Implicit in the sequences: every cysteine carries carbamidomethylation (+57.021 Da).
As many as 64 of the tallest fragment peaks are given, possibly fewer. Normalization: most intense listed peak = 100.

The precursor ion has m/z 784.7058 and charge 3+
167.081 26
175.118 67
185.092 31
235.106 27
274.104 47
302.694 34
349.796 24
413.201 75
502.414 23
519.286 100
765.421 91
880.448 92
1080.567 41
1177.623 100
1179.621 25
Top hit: SADFFDVETYPSIDFVSTGVR 0.90
Mods: none | Molecular formula: C107H154N24O36 | Monoisotopic mass: 2351.0958 Da | Error: -0.1 ppm | Explained intensity: 83% | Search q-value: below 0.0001 | Precursor neutral mass: 2351.096 Da
Peak labels: 167.081 [PS-H2O internal], 175.118 [y1], 185.092 [PS internal], 274.104 [b3], 413.201 [PSID internal], 519.286 [y5], 765.421 [y7], 880.448 [y8], 1080.567 [y10], 1177.623 [y11]

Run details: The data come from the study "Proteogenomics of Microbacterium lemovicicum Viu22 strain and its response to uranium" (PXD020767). The analysed material came from Microbacterium sp. LEw-1055. Sample details: strain: Viu22. Protease: trypsin. Source instrument: Q Exactive HF.